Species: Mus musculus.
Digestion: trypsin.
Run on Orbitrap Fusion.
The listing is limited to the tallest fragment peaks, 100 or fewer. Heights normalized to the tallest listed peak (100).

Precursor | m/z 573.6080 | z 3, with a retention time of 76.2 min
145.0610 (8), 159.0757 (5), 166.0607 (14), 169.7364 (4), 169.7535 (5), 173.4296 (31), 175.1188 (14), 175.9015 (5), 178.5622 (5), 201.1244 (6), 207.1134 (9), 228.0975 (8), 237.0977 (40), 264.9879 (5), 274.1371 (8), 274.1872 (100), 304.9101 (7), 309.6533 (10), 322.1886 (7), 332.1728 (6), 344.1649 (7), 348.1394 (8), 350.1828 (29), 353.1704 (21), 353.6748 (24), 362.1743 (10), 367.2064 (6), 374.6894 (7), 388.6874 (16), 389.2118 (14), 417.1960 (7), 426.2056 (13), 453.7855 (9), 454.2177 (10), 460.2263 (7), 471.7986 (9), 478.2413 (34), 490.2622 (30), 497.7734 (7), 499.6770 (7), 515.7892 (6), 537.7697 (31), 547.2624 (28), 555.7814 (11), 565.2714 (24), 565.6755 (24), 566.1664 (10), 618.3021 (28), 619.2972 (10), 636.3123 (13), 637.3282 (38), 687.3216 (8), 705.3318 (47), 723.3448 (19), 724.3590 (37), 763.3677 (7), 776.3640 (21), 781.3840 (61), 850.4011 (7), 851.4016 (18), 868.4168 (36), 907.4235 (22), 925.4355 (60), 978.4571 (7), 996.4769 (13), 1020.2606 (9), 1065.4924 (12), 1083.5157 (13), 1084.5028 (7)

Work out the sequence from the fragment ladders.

At charge 3+, a precursor m/z of 573.6080 gives a neutral mass of 1717.802 Da.

y ions, from the C-terminus, starting at water plus a proton (19.018):
y1 175.1188: +156.1010 = R
y2 274.1872: +99.0684 = V
y3 389.2118: +115.0246 = D
y4 490.2622: +101.0504 = T
y5 637.3282: +147.0660 = F
y6 724.3590: +87.0308 = S
y7 781.3840: +57.0250 = G
y8 868.4168: +87.0328 = S
y9 925.4355: +57.0187 = G
y10 996.4769: +71.0414 = A
y11 1083.5157: +87.0388 = S
From the final y ion to the full peptide (MH+): 635.29 = a stretch that the mass alone does not identify

b ions read from the N-terminal end; the starting point is a proton (1.007):
b1 166.0607: +165.0534 = H with the terminal +27.99
b2 237.0977: +71.0370 = A
b3 350.1828: +113.0851 = L/I
b4 478.2413: +128.0585 = Q
b5 565.2714: +87.0301 = S
b6 636.3123: +71.0409 = A
b7 723.3448: +87.0325 = S
b ion 851.4016: +128.0568 = tentatively Q, or A + G, order unknown

The peptide that matches is (+27.99)-HALQSASAGSGSFTDVR, with a calculated mass of 1717.802 Da. The masses do not tell L from I, so that choice is not read from the ladders.

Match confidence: very likely
Peak identities:
m/z 145.0610: internal GS
m/z 159.0757: internal SA
m/z 166.0607: b1
m/z 175.1188: y1
m/z 237.0977: b2
m/z 274.1371: b5-H2O++
m/z 274.1872: y2
m/z 309.6533: b6-H2O++
m/z 322.1886: a3
m/z 332.1728: b3-H2O
m/z 350.1828: b3
m/z 353.1704: b7-H2O++
m/z 353.6748: y6-H2O++
m/z 362.1743: b7++
m/z 388.6874: b8-H2O++
m/z 389.2118: y3
m/z 417.1960: b9-H2O++
m/z 426.2056: b9++
m/z 454.2177: y9-H2O++
m/z 460.2263: b4-H2O
m/z 478.2413: b4
m/z 490.2622: y4
m/z 547.2624: b5-H2O
m/z 565.2714: b5
m/z 618.3021: b6-H2O
m/z 636.3123: b6
m/z 637.3282: y5
m/z 705.3318: b7-H2O
m/z 723.3448: b7
m/z 724.3590: y6
m/z 763.3677: y7-H2O
m/z 776.3640: b8-H2O
m/z 781.3840: y7
m/z 850.4011: y8-H2O
m/z 851.4016: b9
m/z 868.4168: y8
m/z 907.4235: y9-H2O
m/z 925.4355: y9
m/z 978.4571: y10-H2O
m/z 996.4769: y10
m/z 1065.4924: y11-H2O
m/z 1083.5157: y11